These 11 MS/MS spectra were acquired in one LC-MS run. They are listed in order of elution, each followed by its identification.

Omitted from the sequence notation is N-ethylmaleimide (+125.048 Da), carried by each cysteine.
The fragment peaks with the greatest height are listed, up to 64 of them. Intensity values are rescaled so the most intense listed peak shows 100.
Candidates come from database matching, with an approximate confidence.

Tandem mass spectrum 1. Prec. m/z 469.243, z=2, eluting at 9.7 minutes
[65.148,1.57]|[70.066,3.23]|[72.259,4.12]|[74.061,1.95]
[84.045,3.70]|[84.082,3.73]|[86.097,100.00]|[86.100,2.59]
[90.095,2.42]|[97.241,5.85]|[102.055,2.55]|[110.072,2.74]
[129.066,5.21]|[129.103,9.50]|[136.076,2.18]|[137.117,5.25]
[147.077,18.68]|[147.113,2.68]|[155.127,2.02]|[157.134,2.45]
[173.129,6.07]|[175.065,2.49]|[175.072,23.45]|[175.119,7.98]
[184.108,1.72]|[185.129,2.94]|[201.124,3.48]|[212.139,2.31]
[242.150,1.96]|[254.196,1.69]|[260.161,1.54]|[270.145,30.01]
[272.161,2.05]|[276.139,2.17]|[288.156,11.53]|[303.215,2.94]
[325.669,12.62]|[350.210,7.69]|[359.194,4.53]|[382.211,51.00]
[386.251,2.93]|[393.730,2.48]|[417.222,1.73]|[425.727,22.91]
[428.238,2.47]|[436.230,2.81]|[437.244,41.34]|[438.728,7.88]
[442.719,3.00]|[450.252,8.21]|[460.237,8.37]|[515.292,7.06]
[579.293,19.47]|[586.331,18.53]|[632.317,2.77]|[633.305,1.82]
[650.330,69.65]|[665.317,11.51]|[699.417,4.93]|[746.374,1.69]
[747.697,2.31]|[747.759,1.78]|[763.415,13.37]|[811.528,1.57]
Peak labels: 175.119 -> y1 | 303.215 -> y2 | 450.252 -> y3 | 579.293 -> y4 | 650.330 -> y5 | 325.669 -> y5++ | 763.415 -> y6 | 382.211 -> y6++ | 425.727 -> y7++ | 175.072 -> b2 | 288.156 -> b3 | 359.194 -> b4 | 386.251 -> y3-CH4SO | 515.292 -> y4-CH4SO | 586.331 -> y5-CH4SO | 632.317 -> y5-H2O | 633.305 -> y5-NH3 | 699.417 -> y6-CH4SO | 350.210 -> y6-CH4SO++ | 393.730 -> y7-CH4SO++ | 270.145 -> b3-H2O | 147.077 -> a2 | 260.161 -> a3 | 437.244 -> parent-CH4SO++ | 460.237 -> parent-H2O++ | 157.134 -> internal IA-CO | 173.129 -> internal SI-CO | 185.129 -> internal IA | 201.124 -> internal SI | 272.161 -> internal SIA | 276.139 -> internal M[+15.9949]K | 84.045 -> imm(E-H2O) | 84.082 -> imm(K-NH3) | 86.097 -> imm(L/I) | 102.055 -> imm(E)
Best hit: SSIAEM[+15.9949]KR
Probability: 99%
Also possible: n/a
Mods: oxidation on M6
Bonds covered: 7 of 7
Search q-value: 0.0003
Species: Drosophila melanogaster
Residues whose order the peaks leave open: none

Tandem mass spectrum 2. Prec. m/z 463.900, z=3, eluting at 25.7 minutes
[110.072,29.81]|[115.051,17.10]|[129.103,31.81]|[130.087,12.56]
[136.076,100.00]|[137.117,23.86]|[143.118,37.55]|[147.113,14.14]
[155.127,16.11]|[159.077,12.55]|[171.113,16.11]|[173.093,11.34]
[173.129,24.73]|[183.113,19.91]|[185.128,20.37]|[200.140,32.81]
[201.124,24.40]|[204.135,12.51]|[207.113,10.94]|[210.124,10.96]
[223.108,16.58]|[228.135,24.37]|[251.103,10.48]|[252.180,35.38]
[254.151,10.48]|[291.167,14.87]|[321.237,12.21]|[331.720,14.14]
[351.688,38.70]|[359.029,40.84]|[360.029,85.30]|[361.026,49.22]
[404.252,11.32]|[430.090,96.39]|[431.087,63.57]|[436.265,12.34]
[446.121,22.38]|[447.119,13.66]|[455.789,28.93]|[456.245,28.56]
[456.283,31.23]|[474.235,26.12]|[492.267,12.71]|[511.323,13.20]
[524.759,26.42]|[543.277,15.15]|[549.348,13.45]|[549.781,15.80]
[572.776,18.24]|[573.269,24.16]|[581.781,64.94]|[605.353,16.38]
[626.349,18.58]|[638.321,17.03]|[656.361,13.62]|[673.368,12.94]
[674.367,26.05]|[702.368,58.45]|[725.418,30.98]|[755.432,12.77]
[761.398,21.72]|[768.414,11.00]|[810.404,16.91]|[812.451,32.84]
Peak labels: 147.113 -> y1 | 204.135 -> y2 | 291.167 -> y3 | 404.252 -> y4 | 810.404 -> y8 | 474.235 -> y9++ | 524.759 -> y10++ | 581.781 -> y11++ | 638.321 -> y12++ | 115.051 -> b2 | 228.135 -> b3 | 129.103 -> y1-H2O | 130.087 -> y1-NH3 | 549.781 -> y11-CH4SO++ | 572.776 -> y11-H2O++ | 573.269 -> y11-NH3++ | 210.124 -> b3-H2O | 200.140 -> a3 | 110.072 -> imm(H)
Best hit: GGLNTHGM[+15.9949]TTLSGK
Probability: 99%
Also possible: n/a
Mods: oxidation on M8
Bonds covered: 9 of 13
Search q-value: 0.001
Species: Drosophila melanogaster
Residues whose order the peaks leave open: G7-T10

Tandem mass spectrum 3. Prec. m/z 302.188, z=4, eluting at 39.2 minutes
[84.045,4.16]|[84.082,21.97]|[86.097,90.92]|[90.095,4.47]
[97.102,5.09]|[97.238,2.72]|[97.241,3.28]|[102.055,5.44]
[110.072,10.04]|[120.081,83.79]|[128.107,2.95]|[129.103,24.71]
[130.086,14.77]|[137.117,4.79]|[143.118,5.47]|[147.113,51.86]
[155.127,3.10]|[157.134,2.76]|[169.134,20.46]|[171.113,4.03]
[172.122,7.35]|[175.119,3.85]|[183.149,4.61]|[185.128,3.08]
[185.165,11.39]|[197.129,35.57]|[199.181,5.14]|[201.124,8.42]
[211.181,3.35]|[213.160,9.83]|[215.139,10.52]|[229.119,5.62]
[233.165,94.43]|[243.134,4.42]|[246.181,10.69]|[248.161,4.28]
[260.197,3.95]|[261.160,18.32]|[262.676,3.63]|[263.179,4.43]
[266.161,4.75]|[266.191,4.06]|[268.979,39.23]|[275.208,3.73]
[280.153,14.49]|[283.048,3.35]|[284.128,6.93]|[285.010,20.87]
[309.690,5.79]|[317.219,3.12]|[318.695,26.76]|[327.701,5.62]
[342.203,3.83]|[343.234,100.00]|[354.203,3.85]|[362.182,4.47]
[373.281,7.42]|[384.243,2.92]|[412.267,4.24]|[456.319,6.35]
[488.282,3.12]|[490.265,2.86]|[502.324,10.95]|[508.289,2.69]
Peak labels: 147.113 -> y1 | 275.208 -> y2 | 412.267 -> y3 | 263.179 -> y4++ | 327.701 -> y5++ | 384.243 -> y6++ | 213.160 -> b2 | 342.203 -> b3 | 129.103 -> y1-H2O | 130.086 -> y1-NH3 | 318.695 -> y5-H2O++ | 488.282 -> y8-H2O++ | 185.165 -> a2 | 508.289 -> internal EIHK | 84.045 -> imm(E-H2O) | 84.082 -> imm(K-NH3) | 86.097 -> imm(L/I) | 102.055 -> imm(E) | 110.072 -> imm(H)
Best hit: VLEPIEIHKK
Probability: 99%
Also possible: n/a
Mods: none
Bonds covered: 8 of 9
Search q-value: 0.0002
Species: Drosophila melanogaster
Residues whose order the peaks leave open: V1-L2

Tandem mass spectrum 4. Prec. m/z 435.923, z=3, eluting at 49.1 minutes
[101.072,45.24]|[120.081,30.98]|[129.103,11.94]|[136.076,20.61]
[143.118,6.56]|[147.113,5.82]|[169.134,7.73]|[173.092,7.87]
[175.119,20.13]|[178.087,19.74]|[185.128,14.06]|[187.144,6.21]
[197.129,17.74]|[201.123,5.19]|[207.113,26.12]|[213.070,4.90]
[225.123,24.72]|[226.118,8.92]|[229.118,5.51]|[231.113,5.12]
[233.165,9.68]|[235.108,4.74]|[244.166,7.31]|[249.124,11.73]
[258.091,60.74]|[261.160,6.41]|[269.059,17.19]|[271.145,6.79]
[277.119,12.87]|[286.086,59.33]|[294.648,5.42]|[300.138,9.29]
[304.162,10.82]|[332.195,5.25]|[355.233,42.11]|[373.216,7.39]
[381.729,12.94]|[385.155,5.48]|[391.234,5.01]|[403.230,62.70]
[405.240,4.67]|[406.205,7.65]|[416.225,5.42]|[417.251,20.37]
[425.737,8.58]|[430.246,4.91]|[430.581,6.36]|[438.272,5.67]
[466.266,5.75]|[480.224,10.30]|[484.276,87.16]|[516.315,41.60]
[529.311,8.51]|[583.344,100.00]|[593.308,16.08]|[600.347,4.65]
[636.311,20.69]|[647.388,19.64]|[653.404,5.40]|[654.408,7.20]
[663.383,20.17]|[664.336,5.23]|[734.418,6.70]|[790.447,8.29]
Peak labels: 175.119 -> y1 | 304.162 -> y2 | 403.230 -> y3 | 516.315 -> y4 | 663.383 -> y5 | 332.195 -> y5++ | 734.418 -> y6 | 790.447 -> b7 | 226.118 -> b2-H2O | 430.246 -> parent-NH3+++ | 120.081 -> imm(F) | 430.581 -> parent-NH3+++ iso1
Best hit: KDKVTAFIVER
Probability: 99%
Also possible: n/a
Mods: none
Bonds covered: 6 of 10
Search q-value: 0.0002
Residues whose order the peaks leave open: K1-T5

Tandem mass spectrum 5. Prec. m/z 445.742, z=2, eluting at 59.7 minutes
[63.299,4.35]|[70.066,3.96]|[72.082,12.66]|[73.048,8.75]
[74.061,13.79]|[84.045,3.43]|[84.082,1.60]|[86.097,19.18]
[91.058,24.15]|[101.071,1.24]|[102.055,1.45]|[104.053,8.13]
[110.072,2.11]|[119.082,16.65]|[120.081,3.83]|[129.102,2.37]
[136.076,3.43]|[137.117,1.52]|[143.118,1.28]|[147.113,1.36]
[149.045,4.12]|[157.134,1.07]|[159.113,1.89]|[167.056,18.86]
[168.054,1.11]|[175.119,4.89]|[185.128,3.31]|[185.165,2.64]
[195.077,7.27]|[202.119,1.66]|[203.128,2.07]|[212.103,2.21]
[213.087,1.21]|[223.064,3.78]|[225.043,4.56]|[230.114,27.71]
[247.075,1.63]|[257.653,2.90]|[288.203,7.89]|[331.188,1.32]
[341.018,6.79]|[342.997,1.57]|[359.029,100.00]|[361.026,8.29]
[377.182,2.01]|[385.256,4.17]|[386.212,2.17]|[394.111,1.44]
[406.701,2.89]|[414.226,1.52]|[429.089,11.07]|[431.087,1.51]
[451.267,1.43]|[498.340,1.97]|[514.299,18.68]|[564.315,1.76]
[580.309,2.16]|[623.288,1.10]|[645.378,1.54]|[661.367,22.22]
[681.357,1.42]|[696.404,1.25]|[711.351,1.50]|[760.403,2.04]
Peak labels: 175.119 -> y1 | 288.203 -> y2 | 514.299 -> y4 | 257.653 -> y4++ | 661.367 -> y5 | 331.188 -> y5++ | 230.114 -> b2 | 377.182 -> b3 | 386.212 -> y6-H2O++ | 212.103 -> b2-H2O | 213.087 -> b2-NH3 | 74.061 -> a1 | 202.119 -> a2 | 70.066 -> imm(P) | 84.045 -> imm(E-H2O) | 86.097 -> imm(L/I) | 101.071 -> imm(Q) | 102.055 -> imm(E) | 120.081 -> imm(F)
Best hit: TQFPEIR
Probability: 90%
Also possible: n/a
Mods: none
Bonds covered: 4 of 6
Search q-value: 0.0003
Species: Drosophila melanogaster
Residues whose order the peaks leave open: T1-Q2, P4-E5
Further peaks fit a co-eluting peptide: MDM[+15.9949]LPLR (2+), giving 247.075 -> b2 | 385.256 -> y3 | 394.111 -> b3 | 498.340 -> y4 | 645.378 -> y5 | 760.403 -> y6

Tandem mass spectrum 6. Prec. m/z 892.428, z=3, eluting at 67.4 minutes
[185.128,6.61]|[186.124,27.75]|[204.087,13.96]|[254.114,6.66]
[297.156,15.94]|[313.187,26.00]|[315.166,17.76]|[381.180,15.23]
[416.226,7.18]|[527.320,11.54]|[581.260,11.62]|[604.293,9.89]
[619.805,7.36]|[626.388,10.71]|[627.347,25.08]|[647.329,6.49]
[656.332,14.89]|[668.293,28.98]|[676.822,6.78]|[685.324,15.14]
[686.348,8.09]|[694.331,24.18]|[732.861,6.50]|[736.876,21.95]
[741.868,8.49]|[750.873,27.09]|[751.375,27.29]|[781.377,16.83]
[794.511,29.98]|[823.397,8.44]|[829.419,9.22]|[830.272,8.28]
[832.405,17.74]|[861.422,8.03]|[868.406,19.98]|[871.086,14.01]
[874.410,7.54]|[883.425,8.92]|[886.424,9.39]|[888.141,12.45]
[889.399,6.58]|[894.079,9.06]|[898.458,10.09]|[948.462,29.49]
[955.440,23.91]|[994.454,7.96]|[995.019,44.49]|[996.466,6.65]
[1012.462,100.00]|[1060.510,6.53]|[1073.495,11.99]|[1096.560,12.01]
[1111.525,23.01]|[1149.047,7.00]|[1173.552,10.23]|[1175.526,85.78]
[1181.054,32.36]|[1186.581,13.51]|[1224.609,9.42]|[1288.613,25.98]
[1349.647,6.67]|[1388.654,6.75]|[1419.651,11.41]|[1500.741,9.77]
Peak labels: 381.180 -> y3 | 581.260 -> y5 | 668.293 -> y6 | 781.377 -> y7 | 868.406 -> y8 | 955.440 -> y9 | 1012.462 -> y10 | 1175.526 -> y11 | 1288.613 -> y12 | 1419.651 -> y13 | 889.399 -> y17++ | 1181.054 -> y23++ | 315.166 -> b3 | 627.347 -> b6 | 898.458 -> b9 | 694.331 -> b14++ | 1500.741 -> b15 | 750.873 -> b15++ | 832.405 -> b16++ | 604.293 -> y6-CH4SO | 948.462 -> y10-CH4SO | 994.454 -> y10-H2O | 1111.525 -> y11-CH4SO | 1224.609 -> y12-CH4SO | 1149.047 -> y23-CH4SO++ | 297.156 -> b3-H2O | 619.805 -> b13-H2O++ | 685.324 -> b14-H2O++ | 741.868 -> b15-H2O++ | 823.397 -> b16-H2O++ | 871.086 -> parent-CH4SO+++ | 886.424 -> parent-H2O+++ | 186.124 -> internal GK | 313.187 -> internal KPS | 751.375 -> b15++ iso1
Best hit: [+42.0106]-SGKPSKPSSPSSSMLYGSSISAESM[+15.9949]K
Probability: 99%
Also possible: n/a
Mods: acetylation on the N-terminus and oxidation on M25
Bonds covered: 13 of 25
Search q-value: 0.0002
Species: Drosophila melanogaster
Residues whose order the peaks leave open: S1-K3, P4-K6, P7-S9, P10-S13, A22-E23, S24-K26

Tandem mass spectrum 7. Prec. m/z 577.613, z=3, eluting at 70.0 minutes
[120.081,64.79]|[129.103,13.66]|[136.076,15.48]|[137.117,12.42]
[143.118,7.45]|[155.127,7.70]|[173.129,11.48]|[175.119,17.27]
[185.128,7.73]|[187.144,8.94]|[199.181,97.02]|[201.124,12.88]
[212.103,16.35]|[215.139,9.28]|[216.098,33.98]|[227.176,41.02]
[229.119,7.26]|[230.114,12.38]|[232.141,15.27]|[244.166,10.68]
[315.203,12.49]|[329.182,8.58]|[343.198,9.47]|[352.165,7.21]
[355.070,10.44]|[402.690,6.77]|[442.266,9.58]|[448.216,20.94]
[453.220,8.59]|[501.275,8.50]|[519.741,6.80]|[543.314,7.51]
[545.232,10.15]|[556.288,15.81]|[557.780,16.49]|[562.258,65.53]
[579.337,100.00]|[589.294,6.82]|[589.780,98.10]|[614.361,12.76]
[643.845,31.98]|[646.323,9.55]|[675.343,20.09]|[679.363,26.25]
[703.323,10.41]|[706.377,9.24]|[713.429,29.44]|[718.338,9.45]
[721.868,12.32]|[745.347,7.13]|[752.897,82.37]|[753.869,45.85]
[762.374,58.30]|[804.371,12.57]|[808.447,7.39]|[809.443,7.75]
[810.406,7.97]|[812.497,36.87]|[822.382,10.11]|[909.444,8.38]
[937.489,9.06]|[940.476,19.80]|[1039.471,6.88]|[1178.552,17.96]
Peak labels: 175.119 -> y1 | 448.216 -> y4 | 562.258 -> y5 | 675.343 -> y6 | 762.374 -> y7 | 909.444 -> y8 | 822.382 -> b7 | 216.098 -> y4-NH3++ | 545.232 -> y5-NH3 | 745.347 -> y7-NH3 | 556.288 -> b5-H2O | 703.323 -> b6-H2O | 352.165 -> b6-H2O++ | 804.371 -> b7-H2O | 402.690 -> b7-H2O++ | 519.741 -> b9-H2O++ | 120.081 -> imm(F)
Best hit: EPHPIM[+15.9949]TFSINSADR
Probability: 90%
Also possible: n/a
Mods: oxidation on M6
Bonds covered: 6 of 14
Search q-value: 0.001
Species: Drosophila melanogaster
Residues whose order the peaks leave open: E1-T7, S12-D14

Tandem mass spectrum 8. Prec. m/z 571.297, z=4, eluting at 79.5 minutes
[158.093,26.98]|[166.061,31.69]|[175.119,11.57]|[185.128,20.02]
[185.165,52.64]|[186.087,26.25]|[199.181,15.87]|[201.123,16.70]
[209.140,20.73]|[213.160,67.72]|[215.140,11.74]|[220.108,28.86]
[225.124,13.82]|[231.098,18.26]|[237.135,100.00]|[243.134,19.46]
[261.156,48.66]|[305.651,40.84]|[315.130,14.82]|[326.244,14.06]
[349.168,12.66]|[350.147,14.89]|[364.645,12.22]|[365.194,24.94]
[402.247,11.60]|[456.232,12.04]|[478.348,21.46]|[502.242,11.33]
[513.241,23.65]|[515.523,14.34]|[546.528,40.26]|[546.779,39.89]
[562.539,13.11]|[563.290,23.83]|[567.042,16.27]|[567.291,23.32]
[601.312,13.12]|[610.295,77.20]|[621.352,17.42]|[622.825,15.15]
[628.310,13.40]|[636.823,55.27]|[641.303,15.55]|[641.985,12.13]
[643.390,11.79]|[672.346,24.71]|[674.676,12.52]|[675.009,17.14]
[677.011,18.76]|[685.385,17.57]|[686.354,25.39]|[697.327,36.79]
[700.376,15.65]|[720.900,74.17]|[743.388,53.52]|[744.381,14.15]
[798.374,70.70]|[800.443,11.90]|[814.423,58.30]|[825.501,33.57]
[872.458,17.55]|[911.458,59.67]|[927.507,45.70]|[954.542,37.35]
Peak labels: 261.156 -> y2 | 513.241 -> y4 | 610.295 -> y5 | 305.651 -> y5++ | 697.327 -> y6 | 349.168 -> y6++ | 798.374 -> y7 | 911.458 -> y8 | 456.232 -> y8++ | 546.528 -> y18++++ | 237.135 -> b2 | 365.194 -> b3 | 641.303 -> b5 | 563.290 -> b9++ | 636.823 -> b10++ | 686.354 -> b11++ | 674.676 -> b17+++ | 628.310 -> b10-NH3++ | 209.140 -> a2 | 567.042 -> parent-NH3++++ | 350.147 -> internal PHD | 546.779 -> y18++++ iso1 | 567.291 -> parent-NH3++++ iso1 | 675.009 -> b17+++ iso1
Best hit: VHQFEKVEQFVLTSPHDNK
Probability: 99%
Also possible: n/a
Mods: none
Bonds covered: 12 of 18
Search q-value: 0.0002
Species: Drosophila melanogaster
Residues whose order the peaks leave open: F4-E5, K6-Q9, H16-D17, N18-K19

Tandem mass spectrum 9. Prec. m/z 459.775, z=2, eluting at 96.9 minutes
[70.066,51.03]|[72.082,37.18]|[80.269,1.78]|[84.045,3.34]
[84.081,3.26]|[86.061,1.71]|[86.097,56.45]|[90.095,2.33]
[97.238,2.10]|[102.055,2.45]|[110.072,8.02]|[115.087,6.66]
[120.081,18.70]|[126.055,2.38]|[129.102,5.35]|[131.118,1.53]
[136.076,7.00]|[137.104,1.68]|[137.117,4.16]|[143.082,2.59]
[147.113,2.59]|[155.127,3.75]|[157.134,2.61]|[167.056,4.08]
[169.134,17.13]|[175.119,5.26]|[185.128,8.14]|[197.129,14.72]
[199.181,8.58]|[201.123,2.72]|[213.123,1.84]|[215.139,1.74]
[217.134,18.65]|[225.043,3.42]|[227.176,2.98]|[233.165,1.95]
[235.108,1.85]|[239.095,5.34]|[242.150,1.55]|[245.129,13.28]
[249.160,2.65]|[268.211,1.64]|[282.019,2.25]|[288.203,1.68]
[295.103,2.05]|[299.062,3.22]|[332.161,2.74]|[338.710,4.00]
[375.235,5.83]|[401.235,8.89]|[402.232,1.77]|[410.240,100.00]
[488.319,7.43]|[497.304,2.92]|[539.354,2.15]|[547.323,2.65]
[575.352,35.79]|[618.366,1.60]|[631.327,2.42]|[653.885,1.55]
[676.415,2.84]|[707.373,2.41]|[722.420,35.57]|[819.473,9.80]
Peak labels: 175.119 -> y1 | 288.203 -> y2 | 375.235 -> y3 | 488.319 -> y4 | 575.352 -> y5 | 722.420 -> y6 | 819.473 -> y7 | 410.240 -> y7++ | 197.129 -> b2 | 401.235 -> y7-H2O++ | 169.134 -> a2 | 201.123 -> internal SL | 217.134 -> internal PF-CO | 235.108 -> internal FS | 245.129 -> internal PF | 332.161 -> internal PFS | 70.066 -> imm(P) | 72.082 -> imm(V) | 86.097 -> imm(L/I) | 120.081 -> imm(F)
Best hit: VPFSLSLR
Probability: 99%
Also possible: n/a
Mods: none
Bonds covered: 7 of 7
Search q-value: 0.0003
Species: Drosophila melanogaster
Residues whose order the peaks leave open: none

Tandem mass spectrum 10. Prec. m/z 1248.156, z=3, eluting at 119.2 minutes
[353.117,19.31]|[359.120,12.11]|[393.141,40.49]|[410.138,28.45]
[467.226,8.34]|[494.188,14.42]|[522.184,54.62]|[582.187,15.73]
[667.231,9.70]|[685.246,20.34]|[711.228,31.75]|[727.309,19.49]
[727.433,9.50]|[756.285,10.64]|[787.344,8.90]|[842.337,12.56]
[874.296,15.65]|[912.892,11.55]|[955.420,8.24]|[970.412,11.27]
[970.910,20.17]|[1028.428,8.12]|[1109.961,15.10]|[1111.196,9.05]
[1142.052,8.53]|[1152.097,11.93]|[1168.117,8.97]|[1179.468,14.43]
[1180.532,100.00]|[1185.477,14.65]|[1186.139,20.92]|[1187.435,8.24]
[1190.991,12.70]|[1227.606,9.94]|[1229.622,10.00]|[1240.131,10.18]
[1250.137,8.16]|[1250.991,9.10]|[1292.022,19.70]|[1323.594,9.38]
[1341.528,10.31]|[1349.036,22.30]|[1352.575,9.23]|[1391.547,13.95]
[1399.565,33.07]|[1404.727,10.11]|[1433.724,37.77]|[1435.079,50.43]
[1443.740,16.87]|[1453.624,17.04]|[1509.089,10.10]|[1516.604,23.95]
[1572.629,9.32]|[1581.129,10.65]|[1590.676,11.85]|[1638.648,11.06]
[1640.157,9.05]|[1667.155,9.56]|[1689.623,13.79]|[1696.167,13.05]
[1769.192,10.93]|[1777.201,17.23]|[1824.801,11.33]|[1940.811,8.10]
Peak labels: 467.226 -> y3 | 727.309 -> y5 | 842.337 -> y6 | 955.420 -> y7 | 1180.532 -> y9 | 1352.575 -> y11 | 1453.624 -> y12 | 1590.676 -> y13 | 1824.801 -> y15 | 912.892 -> y15++ | 970.412 -> y16++ | 1190.991 -> y19++ | 1292.022 -> y21++ | 1349.036 -> y22++ | 1399.565 -> y23++ | 1435.079 -> y24++ | 1516.604 -> y25++ | 1581.129 -> y26++ | 1638.648 -> y27++ | 1667.155 -> y28++ | 1777.201 -> y30++ | 353.117 -> b2 | 410.138 -> b3 | 582.187 -> b5 | 711.228 -> b6 | 874.296 -> b7 | 787.344 -> y13-NH3++ | 1572.629 -> y26-NH3++ | 1187.435 -> b20-NH3++ | 359.120 -> internal GGDE | 393.141 -> internal YGGD | 970.910 -> y16++ iso1
Best hit: [+42.0106]-M[+15.9949]YGGDEYATNSDYYDDYAHTGDPQLDMEYER
Probability: 99%
Also possible: n/a
Mods: acetylation on the N-terminus and oxidation on M1
Bonds covered: 21 of 30
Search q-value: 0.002
Species: Drosophila melanogaster
Residues whose order the peaks leave open: S11-D12, Y13-D15, Y17-A18, G21-D22, P23-Q24, M27-E28, Y29-R31

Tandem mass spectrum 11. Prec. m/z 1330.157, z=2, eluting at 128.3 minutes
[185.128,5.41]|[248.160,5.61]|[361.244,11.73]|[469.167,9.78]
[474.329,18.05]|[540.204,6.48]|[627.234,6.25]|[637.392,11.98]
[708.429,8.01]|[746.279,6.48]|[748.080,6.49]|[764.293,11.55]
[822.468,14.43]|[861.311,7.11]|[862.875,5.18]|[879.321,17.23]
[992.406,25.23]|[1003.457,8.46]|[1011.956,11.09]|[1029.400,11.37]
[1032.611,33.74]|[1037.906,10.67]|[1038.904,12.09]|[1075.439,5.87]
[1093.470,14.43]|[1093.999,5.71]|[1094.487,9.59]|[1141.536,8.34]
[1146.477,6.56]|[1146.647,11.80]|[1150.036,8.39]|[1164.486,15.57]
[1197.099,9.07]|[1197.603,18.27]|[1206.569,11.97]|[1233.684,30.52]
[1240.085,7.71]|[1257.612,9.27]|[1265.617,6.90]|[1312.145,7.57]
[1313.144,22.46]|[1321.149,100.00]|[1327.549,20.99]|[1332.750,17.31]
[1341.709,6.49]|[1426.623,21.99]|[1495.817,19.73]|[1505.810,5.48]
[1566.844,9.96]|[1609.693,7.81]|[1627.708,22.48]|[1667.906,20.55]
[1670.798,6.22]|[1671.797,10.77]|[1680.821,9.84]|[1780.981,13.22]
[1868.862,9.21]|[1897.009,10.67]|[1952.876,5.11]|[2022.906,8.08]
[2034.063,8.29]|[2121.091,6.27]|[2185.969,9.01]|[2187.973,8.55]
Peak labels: 248.160 -> y2 | 361.244 -> y3 | 474.329 -> y4 | 637.392 -> y5 | 708.429 -> y6 | 822.468 -> y7 | 1032.611 -> y9 | 1146.647 -> y10 | 1233.684 -> y11 | 1332.750 -> y12 | 1495.817 -> y13 | 1566.844 -> y14 | 1667.906 -> y15 | 1780.981 -> y16 | 1197.099 -> y22++ | 1265.617 -> y23++ | 469.167 -> b4 | 540.204 -> b5 | 627.234 -> b6 | 764.293 -> b7 | 879.321 -> b8 | 992.406 -> b9 | 1164.486 -> b11 | 1327.549 -> b12 | 1426.623 -> b13 | 1627.708 -> b15 | 862.875 -> b16++ | 2022.906 -> b19 | 1011.956 -> b19++ | 2185.969 -> b20 | 1150.036 -> b21++ | 1206.569 -> b22++ | 746.279 -> b7-H2O | 861.311 -> b8-H2O | 1075.439 -> b10-H2O | 1146.477 -> b11-H2O | 1609.693 -> b15-H2O | 1003.457 -> b19-NH3++ | 1141.536 -> b21-NH3++ | 1321.149 -> parent-H2O++ | 1197.603 -> y22++ iso1
Best hit: EHSDASHDITAYVSNPINAYLLTK
Probability: 99%
Also possible: n/a
Mods: none
Bonds covered: 21 of 23
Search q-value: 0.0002
Species: Drosophila melanogaster
Residues whose order the peaks leave open: S3-D4, T23-K24

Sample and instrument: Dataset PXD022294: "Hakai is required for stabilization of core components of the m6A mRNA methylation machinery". Species sampled: Drosophila melanogaster. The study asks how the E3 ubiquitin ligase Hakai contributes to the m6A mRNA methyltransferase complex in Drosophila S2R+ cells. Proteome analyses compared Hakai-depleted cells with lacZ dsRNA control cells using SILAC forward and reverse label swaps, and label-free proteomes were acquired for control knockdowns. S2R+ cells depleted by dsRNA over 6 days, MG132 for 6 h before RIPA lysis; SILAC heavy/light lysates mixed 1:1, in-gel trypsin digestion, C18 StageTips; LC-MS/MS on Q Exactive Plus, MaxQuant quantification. Peptides were produced with trypsin as the protease. Acquisition details: instrument Q Exactive Plus, fragmentation HCD.